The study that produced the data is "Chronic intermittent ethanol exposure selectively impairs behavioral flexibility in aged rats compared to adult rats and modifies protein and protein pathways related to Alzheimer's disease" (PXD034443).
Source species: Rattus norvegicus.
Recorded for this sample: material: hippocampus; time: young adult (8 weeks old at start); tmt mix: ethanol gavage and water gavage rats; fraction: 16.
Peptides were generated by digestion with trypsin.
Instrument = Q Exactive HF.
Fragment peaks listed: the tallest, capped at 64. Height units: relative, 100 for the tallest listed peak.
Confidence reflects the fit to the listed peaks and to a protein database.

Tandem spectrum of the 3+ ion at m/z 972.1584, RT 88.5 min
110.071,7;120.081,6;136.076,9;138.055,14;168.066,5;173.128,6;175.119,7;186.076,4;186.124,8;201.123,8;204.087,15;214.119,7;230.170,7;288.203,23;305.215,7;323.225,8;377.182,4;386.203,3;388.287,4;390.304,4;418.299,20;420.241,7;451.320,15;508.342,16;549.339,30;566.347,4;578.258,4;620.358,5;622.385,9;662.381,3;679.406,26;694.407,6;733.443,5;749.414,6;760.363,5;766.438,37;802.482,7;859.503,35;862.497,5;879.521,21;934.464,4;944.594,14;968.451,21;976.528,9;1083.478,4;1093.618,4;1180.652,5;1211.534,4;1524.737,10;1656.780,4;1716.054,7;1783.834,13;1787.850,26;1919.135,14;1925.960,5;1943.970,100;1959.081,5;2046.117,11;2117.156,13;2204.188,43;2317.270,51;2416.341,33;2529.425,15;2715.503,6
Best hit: NVYNSSIGVQSDEIDLSDVLSGNGK[+304.2071] [almost certain, 99%]
Modifications: a TMTpro tag on K25
Formula: C117[13C]7H201N31[15N]2O47
Precursor mass error: +0.2 ppm
Intensity explained: 23%
Cleavages seen: 12 of 24
Taxon: Rattus norvegicus
Measured neutral mass: 2913.453 Da
Order not shown by the fragments: N1-V2, N4-S5, S6-V9, Q10-L16, D18-V19
Fragment assignments:
y1: 451.320
y2: 508.342
y3: 622.385
y4: 679.406
y5: 766.438
y6: 879.521
y8: 1093.618
y9: 1180.652
b2: 214.119
b3: 377.182
b5: 578.258
b9: 934.464
y4-NH3: 662.381
y5-NH3: 749.414
y6-NH3: 862.497
b7-H2O: 760.363
a2: 186.124
imm. Y: 136.076
whole tag: 305.215